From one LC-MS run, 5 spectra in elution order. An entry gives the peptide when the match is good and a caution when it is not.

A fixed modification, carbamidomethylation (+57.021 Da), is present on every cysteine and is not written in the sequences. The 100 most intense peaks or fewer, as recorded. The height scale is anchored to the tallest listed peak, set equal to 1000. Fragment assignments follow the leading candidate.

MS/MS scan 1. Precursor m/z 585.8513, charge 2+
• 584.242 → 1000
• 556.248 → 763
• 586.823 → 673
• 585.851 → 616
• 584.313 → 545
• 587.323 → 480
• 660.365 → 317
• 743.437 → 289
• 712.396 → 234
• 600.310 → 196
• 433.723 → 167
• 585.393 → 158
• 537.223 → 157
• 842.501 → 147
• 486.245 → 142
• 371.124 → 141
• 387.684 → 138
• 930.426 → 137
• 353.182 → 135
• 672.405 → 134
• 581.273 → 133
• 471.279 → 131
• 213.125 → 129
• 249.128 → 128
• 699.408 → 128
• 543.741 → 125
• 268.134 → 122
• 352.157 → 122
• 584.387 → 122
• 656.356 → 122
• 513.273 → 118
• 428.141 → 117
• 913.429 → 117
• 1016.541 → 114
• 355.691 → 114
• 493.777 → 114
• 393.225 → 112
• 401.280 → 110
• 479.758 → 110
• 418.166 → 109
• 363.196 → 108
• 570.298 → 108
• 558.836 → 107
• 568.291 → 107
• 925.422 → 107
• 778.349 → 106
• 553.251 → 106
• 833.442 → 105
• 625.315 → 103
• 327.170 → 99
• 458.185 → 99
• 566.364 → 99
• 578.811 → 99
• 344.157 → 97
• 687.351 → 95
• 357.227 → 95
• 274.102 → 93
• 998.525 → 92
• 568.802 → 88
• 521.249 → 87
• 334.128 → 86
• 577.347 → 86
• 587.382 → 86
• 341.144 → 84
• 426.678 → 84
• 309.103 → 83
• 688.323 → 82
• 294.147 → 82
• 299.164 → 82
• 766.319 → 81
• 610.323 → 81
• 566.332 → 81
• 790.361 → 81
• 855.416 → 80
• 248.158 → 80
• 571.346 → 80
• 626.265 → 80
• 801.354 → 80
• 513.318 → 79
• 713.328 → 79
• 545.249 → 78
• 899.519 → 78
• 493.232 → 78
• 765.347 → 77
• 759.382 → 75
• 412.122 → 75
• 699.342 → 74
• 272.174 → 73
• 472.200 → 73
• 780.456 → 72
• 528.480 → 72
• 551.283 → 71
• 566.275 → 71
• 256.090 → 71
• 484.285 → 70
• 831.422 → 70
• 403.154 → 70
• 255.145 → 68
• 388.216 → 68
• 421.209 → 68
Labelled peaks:
672.405 → y6
743.437 → y7
357.227 → b3
699.408 → b7
577.347 → prec-NH3++
585.851 → prec++
Candidate: RSLAASLSPLR
Posterior probability: 55%
Precursor neutral mass: 1169.688 Da

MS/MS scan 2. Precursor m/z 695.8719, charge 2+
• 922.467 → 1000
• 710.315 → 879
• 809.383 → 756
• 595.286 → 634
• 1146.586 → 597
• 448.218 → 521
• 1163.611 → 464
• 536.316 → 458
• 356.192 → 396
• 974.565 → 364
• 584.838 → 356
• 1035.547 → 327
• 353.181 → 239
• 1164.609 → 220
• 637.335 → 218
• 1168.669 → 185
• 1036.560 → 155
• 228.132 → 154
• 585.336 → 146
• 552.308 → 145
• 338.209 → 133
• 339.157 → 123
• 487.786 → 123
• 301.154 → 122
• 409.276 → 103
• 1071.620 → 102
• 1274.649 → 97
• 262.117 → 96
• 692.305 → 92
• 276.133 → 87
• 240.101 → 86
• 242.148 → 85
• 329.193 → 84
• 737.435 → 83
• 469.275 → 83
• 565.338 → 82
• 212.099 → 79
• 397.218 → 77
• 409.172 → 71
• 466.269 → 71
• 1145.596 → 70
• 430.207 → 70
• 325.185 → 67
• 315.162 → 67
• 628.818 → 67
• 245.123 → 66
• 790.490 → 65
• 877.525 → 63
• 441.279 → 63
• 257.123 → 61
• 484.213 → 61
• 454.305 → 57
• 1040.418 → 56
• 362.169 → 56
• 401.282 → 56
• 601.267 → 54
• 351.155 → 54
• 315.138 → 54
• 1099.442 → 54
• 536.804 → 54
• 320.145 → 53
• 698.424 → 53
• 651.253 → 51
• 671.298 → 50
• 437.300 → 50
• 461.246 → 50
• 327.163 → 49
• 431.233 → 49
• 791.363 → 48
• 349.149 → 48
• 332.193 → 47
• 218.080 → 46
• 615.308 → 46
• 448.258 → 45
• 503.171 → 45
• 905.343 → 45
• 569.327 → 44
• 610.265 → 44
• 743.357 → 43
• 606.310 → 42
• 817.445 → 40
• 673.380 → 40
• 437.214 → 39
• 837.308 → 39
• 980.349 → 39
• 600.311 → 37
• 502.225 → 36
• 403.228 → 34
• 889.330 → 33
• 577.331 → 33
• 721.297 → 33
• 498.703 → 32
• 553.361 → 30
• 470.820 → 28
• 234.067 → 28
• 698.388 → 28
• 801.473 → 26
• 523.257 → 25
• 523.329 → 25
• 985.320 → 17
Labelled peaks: none made
Candidate: no confident match
Precursor neutral mass: 1389.729 Da

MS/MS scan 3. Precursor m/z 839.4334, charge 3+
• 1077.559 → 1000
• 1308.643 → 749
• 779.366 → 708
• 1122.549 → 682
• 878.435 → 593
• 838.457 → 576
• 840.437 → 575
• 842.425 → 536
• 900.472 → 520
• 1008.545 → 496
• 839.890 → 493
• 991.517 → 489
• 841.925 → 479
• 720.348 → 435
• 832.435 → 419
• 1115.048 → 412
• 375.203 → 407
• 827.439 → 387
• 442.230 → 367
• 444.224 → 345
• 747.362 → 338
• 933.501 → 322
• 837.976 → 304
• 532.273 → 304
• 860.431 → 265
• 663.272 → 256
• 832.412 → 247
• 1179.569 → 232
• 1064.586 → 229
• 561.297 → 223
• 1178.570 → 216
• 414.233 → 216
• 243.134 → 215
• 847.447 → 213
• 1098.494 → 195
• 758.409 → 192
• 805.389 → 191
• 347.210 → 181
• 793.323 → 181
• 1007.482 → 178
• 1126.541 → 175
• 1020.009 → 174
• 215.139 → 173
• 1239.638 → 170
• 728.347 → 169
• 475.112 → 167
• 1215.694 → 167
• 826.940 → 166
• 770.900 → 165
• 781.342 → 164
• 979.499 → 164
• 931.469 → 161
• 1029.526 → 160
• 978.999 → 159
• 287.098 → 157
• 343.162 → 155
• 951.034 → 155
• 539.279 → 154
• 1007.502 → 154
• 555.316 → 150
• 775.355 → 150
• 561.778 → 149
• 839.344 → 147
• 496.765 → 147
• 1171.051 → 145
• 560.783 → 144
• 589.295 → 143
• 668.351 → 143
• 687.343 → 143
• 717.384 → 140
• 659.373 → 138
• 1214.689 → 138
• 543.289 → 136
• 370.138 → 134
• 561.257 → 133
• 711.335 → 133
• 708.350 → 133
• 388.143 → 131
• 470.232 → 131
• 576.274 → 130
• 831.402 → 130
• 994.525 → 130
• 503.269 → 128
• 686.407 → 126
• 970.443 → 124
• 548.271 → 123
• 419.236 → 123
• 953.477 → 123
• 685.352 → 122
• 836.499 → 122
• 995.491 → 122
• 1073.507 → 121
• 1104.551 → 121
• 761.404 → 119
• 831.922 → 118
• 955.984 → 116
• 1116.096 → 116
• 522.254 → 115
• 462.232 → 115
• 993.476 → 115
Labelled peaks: none made
Candidate: none found
Precursor neutral mass: 2515.278 Da

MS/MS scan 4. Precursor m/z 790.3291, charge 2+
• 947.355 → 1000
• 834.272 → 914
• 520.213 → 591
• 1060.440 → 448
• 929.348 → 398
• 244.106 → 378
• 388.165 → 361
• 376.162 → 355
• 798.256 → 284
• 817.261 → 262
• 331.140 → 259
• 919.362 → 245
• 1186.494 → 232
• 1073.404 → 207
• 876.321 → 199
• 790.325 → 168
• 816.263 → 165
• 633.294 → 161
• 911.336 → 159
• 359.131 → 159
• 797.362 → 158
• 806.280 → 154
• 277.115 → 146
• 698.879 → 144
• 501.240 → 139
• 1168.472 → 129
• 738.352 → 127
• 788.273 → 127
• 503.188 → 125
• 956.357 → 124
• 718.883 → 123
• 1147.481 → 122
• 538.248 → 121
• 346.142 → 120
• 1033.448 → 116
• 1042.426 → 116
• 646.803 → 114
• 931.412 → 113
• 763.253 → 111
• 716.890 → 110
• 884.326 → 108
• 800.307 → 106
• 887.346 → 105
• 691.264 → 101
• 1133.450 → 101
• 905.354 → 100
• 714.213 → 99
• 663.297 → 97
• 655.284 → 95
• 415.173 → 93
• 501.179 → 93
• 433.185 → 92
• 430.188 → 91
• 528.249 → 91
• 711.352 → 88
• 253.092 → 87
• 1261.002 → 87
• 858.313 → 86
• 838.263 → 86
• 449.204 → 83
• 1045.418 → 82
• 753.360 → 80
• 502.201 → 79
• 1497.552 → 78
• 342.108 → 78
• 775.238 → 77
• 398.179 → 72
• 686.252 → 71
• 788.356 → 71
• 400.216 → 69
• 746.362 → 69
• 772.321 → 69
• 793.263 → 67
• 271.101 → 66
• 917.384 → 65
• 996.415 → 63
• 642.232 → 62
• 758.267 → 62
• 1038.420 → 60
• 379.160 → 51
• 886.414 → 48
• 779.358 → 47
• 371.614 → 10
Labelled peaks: none made
Candidate: not identified
Precursor neutral mass: 1578.644 Da

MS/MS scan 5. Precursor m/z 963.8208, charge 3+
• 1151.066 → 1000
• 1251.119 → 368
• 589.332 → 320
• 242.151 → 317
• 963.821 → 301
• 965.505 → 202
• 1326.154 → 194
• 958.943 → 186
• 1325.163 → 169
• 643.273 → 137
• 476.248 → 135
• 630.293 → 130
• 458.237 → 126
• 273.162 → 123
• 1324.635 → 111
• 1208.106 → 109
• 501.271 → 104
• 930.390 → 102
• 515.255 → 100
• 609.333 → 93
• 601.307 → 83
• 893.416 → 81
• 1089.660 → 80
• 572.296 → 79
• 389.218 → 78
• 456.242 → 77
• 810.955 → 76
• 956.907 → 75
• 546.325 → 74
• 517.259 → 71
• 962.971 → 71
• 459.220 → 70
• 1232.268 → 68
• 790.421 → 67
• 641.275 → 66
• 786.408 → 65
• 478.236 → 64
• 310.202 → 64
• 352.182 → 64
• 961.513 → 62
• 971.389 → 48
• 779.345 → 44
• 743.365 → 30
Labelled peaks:
1151.066 → y22++
1251.119 → y24++
1324.635 → y25++
242.151 → b2
389.218 → b3
476.248 → b4
589.332 → b5
743.365 → y13-H2O++
458.237 → b4-H2O
459.220 → b4-NH3
572.296 → b5-NH3
963.821 → prec+++
Candidate: LQFSLPSDAGSALVHGFAGYFDSVLYK
Posterior probability: 60%
Precursor neutral mass: 2888.441 Da

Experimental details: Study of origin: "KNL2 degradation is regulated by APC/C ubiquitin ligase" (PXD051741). The sample was taken from Arabidopsis thaliana. The digestion used trypsin. Instrument = maXis.